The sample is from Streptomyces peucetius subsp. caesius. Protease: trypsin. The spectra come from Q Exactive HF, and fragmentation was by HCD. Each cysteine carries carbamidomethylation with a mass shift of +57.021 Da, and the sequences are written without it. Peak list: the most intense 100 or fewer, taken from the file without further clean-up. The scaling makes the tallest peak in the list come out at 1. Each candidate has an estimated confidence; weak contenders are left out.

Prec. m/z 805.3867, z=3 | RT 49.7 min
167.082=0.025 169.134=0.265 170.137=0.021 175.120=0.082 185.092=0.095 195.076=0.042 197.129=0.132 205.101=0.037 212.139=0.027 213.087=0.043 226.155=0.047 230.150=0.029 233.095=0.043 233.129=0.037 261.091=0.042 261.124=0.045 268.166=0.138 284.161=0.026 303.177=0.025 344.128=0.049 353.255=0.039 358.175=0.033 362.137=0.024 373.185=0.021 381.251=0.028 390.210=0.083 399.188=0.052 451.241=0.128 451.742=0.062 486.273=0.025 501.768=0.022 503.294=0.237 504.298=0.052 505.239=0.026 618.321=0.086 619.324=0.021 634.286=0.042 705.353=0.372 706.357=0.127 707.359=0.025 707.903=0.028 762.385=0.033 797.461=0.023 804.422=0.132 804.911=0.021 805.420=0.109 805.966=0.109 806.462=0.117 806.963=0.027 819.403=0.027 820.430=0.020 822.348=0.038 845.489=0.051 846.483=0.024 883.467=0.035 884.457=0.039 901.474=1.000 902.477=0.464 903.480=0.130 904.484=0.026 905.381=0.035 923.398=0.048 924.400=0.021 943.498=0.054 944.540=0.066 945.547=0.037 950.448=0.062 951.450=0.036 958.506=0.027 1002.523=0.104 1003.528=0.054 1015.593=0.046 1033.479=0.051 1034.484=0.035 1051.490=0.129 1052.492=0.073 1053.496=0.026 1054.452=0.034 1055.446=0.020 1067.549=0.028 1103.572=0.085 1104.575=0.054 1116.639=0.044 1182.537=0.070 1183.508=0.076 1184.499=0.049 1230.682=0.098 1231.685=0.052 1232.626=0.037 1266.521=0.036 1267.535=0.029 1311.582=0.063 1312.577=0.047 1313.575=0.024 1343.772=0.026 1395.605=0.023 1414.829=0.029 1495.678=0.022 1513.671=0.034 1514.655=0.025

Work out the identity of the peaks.
175.120 y1 | 303.177 y3 | 390.210 y4 | 503.294 y5 | 618.321 y6 | 901.474 y9 | 451.241 y9^2+ | 1002.523 y10 | 501.768 y10^2+ | 1103.572 y11 | 1232.626 y12 | 226.155 b2 | 486.273 b4 | 762.385 b6 | 819.403 b7 | 950.448 b8 | 1051.490 b9 | 1182.537 b10 | 1311.582 b11 | 1513.671 b13 | 373.185 y4-NH3 | 883.467 y9-H2O | 884.457 y9-NH3 | 1033.479 b9-H2O | 1395.605 b12-NH3 | 1495.678 b13-H2O | 205.101 MT-CO internal | 233.095 MT internal | 233.129 PY-CO internal | 261.091 ME internal | 261.124 PY internal | 284.161 P[Oxidation]VA internal | 344.128 TME-H2O internal | 358.175 PPY internal | 362.137 TME internal | 399.188 P[Oxidation]VAD internal | 634.286 PPYFE internal | 451.742 y9^2+ 13C | 504.298 y5 13C | 619.324 y6 13C | 902.477 y9 13C | 903.480 y9 13C2 | 904.484 y9 13C3 | 951.450 b8 13C | 1003.528 y10 13C | 1034.484 b9-H2O 13C | 1052.492 b9 13C | 1053.496 b9 13C2 | 1104.575 y11 13C | 1312.577 b11 13C | 1313.575 b11 13C2

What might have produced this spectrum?
KPPYFEGMTMETTP[Oxidation]VADISGAR [99%]

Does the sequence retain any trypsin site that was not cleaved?
Zero.

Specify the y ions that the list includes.
y1, y3, y4, y5, y6, y9, y10, y11 and y12.